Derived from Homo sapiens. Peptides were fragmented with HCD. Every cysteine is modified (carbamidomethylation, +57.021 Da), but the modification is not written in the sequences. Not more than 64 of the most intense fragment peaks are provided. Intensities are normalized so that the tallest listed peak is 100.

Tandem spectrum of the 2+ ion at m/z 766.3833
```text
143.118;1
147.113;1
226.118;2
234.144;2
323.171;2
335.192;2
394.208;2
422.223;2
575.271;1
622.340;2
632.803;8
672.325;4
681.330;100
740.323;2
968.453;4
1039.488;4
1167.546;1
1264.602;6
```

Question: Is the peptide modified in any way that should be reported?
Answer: No modification to report.

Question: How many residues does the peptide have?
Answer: It contains 16 residues.

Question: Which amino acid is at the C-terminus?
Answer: K, lysine.

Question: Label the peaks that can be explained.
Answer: 681.330 is y14++; 632.803 is y13++; 1264.602 is y13; 968.453 is y10; 1039.488 is y11; 672.325 is y14-H2O++; 622.340 is y6; 234.144 is y2; 323.171 is PPQ internal; 422.223 is y4; 394.208 is PPQA internal; 335.192 is y3; 226.118 is PQ internal; 143.118 is a2; 1167.546 is y12; 575.271 is y12-H2O++; 147.113 is y1

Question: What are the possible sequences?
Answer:
- GLPPQAGSSDSLSTSK (confidence 0.99)

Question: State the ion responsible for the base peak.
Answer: m/z: 681.330 | Ion: y14++ | Description: the last 14 residues (PPQAGSSDSLSTSK), charge 2+

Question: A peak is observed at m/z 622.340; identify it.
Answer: That's y6 at m/z 622.340, in other words the last 6 residues (SLSTSK), charge 1+.

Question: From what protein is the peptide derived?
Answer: Protein AF-17 (MLLT6, P55198), residues 780 to 795.